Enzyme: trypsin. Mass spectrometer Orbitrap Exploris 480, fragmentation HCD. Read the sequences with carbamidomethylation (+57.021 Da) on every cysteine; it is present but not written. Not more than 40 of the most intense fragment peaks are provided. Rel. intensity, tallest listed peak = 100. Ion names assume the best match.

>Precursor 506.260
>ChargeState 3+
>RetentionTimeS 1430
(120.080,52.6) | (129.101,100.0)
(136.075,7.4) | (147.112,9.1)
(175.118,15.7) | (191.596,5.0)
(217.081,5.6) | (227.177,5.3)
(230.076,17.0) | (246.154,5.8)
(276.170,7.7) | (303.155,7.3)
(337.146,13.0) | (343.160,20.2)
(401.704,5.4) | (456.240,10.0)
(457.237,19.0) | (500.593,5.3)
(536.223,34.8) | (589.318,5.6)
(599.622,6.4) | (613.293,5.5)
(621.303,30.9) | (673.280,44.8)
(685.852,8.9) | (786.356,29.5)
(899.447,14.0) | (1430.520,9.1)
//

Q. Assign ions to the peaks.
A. imm. F = 120.08 | y1 = 175.12 | internal LL = 227.18 | internal DN = 230.08 | b2 = 276.17 | y5²⁺ = 337.15 | internal DNL = 343.16 | internal DNLL = 456.24 | y11³⁺ = 457.24 | y4 = 536.22 | y10²⁺ = 621.30 | y5 = 673.28 | y6 = 786.36 | y7 = 899.45

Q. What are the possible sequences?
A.
  FKDNLLIHSCNR, probability 0.99